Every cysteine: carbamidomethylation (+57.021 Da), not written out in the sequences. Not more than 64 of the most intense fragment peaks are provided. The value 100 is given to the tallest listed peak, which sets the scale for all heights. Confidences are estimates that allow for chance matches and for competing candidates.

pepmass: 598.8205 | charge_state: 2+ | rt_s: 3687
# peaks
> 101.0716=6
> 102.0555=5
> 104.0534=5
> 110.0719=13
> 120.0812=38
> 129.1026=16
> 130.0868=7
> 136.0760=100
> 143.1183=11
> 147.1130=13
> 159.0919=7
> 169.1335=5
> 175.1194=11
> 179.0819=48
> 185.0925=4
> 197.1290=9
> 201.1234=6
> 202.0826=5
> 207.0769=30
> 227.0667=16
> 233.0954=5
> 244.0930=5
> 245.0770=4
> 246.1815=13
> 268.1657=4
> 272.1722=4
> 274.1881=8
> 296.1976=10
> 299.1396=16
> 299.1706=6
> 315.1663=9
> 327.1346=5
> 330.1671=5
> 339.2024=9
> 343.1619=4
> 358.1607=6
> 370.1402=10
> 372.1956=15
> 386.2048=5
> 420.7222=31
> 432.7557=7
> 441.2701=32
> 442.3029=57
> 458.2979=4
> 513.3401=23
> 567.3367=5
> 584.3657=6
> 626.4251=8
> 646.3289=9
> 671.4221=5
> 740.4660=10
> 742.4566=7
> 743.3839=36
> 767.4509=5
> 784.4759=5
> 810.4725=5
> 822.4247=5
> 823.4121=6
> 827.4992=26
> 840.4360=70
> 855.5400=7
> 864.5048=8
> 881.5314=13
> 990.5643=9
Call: [+43.0058]-YYSNLAPVVK 0.90
Modifications: carbamylation on the N-terminus
Chemical formula: C56H85N13O16
Calculated monoisotopic mass: 1195.6237 Da
Precursor error: +2.3 ppm
Cleavages seen: 8 of 9
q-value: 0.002
Measured neutral mass: 1195.626 Da
Order taken from the database: P7-V8
Annotation: 129.1026 = y1-H2O; 130.0868 = y1-NH3; 136.0760 = Y immonium; 147.1130 = y1; 169.1335 = internal PV-CO; 179.0819 = a1; 197.1290 = internal PV; 202.0826 = internal SN; 207.0769 = b1; 246.1815 = y2; 268.1657 = internal APV; 296.1976 = internal PVV; 299.1706 = internal NLA; 315.1663 = internal SNL; 370.1402 = b2; 386.2048 = internal SNLA; 442.3029 = y4; 513.3401 = y5; 626.4251 = y6; 740.4660 = y7; 810.4725 = y8-NH3; 827.4992 = y8; 990.5643 = y9

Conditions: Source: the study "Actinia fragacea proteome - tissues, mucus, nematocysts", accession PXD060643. organism=Actinia fragacea. Sample conditions: extract: SDT buffer protein extract, trypsin digest. Digest: trypsin. Mass spectrometer: Q Exactive HF. Fragmentation method: HCD.